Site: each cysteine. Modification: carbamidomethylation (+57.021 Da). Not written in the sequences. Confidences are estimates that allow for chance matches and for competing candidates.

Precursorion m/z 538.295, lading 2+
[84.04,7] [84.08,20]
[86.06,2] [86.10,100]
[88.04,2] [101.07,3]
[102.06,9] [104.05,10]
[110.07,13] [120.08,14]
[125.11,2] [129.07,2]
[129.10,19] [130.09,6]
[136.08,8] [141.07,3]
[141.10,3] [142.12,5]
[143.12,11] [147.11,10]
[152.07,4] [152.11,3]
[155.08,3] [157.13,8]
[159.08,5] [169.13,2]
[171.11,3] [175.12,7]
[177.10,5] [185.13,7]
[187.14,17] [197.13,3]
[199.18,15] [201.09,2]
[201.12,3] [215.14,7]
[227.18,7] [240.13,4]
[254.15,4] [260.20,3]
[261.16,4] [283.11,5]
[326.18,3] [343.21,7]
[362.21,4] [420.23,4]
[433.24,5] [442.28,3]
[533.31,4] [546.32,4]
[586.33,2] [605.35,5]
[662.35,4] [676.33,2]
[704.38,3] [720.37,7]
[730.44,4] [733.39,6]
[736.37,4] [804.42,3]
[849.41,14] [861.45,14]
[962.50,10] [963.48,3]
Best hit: LTGAAELCLK (confidence 0.99)
Chemical formula: C46H82N12O15S
Calculated mass: 1074.5743 Da
Share of listed intensity explained: 51%
Cleavages seen: 9 of 9
Source protein: Mannitol dehydrogenase domain protein (ANACAC_00940, B0MBZ7)
Stretches of unproven order: none
Annotated peaks:
147.11: y1
260.20: y2
420.23: y3
533.31: y4
662.35: y5
733.39: y6
804.42: y7
861.45: y8
962.50: y9
215.14: b2
129.10: y1-H2O
130.09: y1-NH3
197.13: b2-H2O
254.15: b3-H2O
187.14: a2
84.04: imm. E-H2O
84.08: imm. K-NH3
86.10: imm. L/I
102.06: imm. E

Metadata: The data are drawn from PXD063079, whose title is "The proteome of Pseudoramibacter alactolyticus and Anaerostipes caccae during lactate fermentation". Species in the dataset: Anaerostipes caccae and Pseudoramibacter alactolyticus. Experimental condition: material: cells; time: mid-exponential phase. The protease used was trypsin. Acquisition details: instrument Q Exactive, fragmentation HCD.